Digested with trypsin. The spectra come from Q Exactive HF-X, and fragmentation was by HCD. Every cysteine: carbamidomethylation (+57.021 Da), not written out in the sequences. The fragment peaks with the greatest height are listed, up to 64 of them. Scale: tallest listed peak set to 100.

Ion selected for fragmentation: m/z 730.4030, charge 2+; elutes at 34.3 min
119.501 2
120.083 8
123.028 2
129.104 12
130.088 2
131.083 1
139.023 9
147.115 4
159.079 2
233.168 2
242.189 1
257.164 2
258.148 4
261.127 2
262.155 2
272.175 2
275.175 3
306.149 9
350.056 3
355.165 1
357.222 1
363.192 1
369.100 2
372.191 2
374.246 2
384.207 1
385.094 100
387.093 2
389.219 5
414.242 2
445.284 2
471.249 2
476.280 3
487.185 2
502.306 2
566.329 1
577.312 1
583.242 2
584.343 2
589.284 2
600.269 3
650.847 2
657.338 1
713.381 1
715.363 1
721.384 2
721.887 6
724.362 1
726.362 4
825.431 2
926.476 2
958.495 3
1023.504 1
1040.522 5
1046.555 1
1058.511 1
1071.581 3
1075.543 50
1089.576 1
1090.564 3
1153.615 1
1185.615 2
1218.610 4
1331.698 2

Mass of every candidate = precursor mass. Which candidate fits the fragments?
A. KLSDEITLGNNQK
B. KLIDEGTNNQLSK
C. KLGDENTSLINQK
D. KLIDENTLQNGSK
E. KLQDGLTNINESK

Option: C; peptide: KLGDENTSLINQK.

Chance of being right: 0.99
Fragment matches: y1-H2O 129.104 | y1-NH3 130.088 | y1 147.115 | b2 242.189 | y2-H2O 257.164 | y2-NH3 258.148 | y2 275.175 | y3-NH3 372.191 | y3 389.219 | b4 414.242 | y4 502.306 | p-NH3 2+ 721.887 | b9 958.495 | y9 1046.555 | b10 1071.581 | b11 1185.615 | y11 1218.610 | y12 1331.698
Likely also present: SAFINTVHNAEQK, 2+, precursor 729.88. Ions: b2 159.079 | b3 306.149 | y6 726.362 | y7 825.431 | y8 926.476 | y9 1040.522 | y10 1153.615